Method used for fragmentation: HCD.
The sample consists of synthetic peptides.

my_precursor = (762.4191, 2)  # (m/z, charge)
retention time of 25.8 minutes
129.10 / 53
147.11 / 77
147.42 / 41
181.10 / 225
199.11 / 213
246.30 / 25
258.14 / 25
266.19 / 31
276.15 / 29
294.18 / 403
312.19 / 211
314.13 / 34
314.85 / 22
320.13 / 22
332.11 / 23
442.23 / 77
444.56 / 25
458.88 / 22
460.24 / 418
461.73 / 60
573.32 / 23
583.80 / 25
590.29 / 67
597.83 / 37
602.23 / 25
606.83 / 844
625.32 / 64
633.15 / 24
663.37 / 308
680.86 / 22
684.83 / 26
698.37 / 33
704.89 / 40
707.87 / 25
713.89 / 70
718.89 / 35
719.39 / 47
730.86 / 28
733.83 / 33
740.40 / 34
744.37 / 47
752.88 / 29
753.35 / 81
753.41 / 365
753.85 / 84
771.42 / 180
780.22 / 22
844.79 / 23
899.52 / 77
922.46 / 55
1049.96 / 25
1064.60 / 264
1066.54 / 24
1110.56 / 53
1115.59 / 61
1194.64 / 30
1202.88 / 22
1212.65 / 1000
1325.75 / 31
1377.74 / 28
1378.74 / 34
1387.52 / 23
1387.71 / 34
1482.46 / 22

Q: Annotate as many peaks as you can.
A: 147.11 y1 +K, 276.15 y2 +E, 460.24 y4 +PS, 573.32 y5 +I, 771.42 y7 +PT, 899.52 y8 +K, 1115.59 y10 +SE, 1212.65 y11 +P, 606.83 y11++, 663.37 y12++ +I, 713.89 y13++ +T, 199.11 b2 +PT, 312.19 b3 +I, 625.32 b6 +PSE, 753.41 b7 +K, 1064.60 b10 +PTI, 129.10 y1-H2O, 258.14 y2-H2O, 442.23 y4-H2O, 1194.64 y11-H2O, 597.83 y11-H2O++, 704.89 y13-H2O++, 181.10 b2-H2O, 294.18 b3-H2O, 314.13 PSE internal

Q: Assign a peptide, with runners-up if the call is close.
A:
1) PTIPSEKPTIPSEK (confident)